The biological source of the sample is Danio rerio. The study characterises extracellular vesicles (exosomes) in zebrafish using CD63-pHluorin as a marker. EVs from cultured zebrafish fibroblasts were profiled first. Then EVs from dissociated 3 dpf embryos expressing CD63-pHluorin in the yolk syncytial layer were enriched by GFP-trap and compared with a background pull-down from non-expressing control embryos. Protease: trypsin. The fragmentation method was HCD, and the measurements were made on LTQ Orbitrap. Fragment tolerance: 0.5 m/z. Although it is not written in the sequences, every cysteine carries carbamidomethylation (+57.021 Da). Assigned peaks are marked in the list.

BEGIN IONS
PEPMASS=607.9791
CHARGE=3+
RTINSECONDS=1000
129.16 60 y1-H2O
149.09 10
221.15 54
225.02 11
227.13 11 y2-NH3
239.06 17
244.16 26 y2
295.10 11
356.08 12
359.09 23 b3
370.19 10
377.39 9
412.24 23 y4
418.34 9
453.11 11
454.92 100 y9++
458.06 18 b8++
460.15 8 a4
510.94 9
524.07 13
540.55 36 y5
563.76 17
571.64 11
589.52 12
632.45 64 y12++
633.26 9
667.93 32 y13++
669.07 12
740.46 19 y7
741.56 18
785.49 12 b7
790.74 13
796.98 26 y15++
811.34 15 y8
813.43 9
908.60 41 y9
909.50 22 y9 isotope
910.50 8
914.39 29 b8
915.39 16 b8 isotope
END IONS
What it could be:
#1 TKEEAPEEPAAEKPAPK, very high
Molecular formula: C79H128N20O29 | Mass error: -0.1 ppm | Share of listed intensity explained: 67% | Bond coverage: 11 of 16 | From protein: Ryanodine receptor 3 isoform X1 (ryr3, A0A8M3ALN1) | Position in protein: 4351-4367 | Taxon: Danio rerio | Observed mass: 1820.915 Da | Stretches of unproven order: T1-K2, P6-E7, A11-E12, P14-A15, P16-K17